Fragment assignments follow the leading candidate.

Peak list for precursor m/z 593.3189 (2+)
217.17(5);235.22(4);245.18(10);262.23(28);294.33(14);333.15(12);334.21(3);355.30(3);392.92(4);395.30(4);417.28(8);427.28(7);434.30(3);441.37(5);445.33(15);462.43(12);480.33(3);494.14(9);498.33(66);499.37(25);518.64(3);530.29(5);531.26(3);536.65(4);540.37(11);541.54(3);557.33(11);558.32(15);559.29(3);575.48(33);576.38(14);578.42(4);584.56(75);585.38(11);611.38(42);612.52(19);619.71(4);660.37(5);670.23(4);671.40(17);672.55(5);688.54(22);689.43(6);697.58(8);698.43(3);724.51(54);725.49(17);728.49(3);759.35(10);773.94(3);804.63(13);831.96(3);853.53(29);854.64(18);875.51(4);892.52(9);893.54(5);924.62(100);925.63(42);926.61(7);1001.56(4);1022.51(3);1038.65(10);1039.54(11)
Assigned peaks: 294.33 y2+ | 441.37 y3+ | 498.33 y4+ | 611.38 y5+ | 724.51 y6+ | 853.53 y7+ | 427.28 y7++ | 924.62 y8+ | 1038.65 y9+ | 262.23 b2+ | 333.15 b3+ | 462.43 b4+ | 575.48 b5+ | 688.54 b6+ | 892.52 b8+ | 1039.54 b9+ | 480.33 y4-H2O+ | 245.18 b2-NH3+ | 445.33 b4-NH3+ | 557.33 b5-H2O+ | 558.32 b5-NH3+ | 671.40 b6-NH3+ | 728.49 b7-NH3+ | 875.51 b8-NH3+ | 1022.51 b9-NH3+ | 434.30 a4+ | 584.56 precursor-H2O++ | 499.37 y4+ isotope | 559.29 b5-NH3+ isotope | 576.38 b5+ isotope | 612.52 y5+ isotope | 672.55 b6-NH3+ isotope | 689.43 b6+ isotope | 725.49 y6+ isotope | 854.64 y7+ isotope | 893.54 b8+ isotope | 925.63 y8+ isotope
Suggested sequence: FNAELLGFFK [confident]
Modified residues: none | Formula: C59H84N12O14 | Theoretical neutral mass: 1184.6230 Da | Order not shown by the fragments: none

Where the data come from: The study's record names Bathymodiolus thermophilus and Bathymodiolus azoricus. Experimental condition: material: gill tissue. Digested with trypsin. MS2 resolution: low (0.5 m/z tolerance).